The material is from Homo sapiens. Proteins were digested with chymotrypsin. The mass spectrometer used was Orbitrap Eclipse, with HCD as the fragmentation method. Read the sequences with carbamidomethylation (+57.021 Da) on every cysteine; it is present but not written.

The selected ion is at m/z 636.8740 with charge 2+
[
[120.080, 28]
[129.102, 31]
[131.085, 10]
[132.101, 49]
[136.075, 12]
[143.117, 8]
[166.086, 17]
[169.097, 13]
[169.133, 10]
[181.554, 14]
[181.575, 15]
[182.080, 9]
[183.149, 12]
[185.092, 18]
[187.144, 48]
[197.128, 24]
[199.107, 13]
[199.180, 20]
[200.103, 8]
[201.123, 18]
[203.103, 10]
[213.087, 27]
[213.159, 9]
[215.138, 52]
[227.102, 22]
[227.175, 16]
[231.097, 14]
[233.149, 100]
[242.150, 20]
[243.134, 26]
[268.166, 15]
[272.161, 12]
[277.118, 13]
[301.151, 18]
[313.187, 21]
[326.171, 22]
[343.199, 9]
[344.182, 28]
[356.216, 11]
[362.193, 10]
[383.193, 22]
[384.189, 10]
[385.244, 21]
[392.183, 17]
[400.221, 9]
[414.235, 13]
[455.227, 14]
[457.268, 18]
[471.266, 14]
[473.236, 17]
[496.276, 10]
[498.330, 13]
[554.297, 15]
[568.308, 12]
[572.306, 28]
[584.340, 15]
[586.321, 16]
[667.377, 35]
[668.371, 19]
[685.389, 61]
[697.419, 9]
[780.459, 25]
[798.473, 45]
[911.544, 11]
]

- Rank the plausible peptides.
  ITAQTAVLIETL
Probability correct: 99%

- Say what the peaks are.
  y1	132.101
y2	233.149
y3	362.193
b2	215.138
b4	414.235
b6	586.321
b7	685.389
b8	798.473
b9	911.544
y3-H2O	344.182
y4-H2O	457.268
b2-H2O	197.128
b3-H2O	268.166
b6-H2O	568.308
b7-H2O	667.377
b7-NH3	668.371
b8-H2O	780.459
a2	187.144
internal LI-CO	199.180
internal AQ	200.103
internal ET-CO	203.103
internal ET-H2O	213.087
internal VL	213.159
internal LI	227.175
internal ET	231.097
internal IE	243.134
internal TAV	272.161
internal TAQ	301.151
internal LIE	356.216
internal TAVL	385.244
internal QTAV	400.221

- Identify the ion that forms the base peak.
  m/z 233.149 represents y2, namely the last 2 residues (TL), charge 1+.

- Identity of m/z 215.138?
  Assignment for m/z 215.138: b2, i.e. the first 2 residues (IT), charge 1+.

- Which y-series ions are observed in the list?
  y1, y2 and y3.

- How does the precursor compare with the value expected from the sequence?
  The m/z should be 636.8741 in theory, so the error is -0.2 ppm.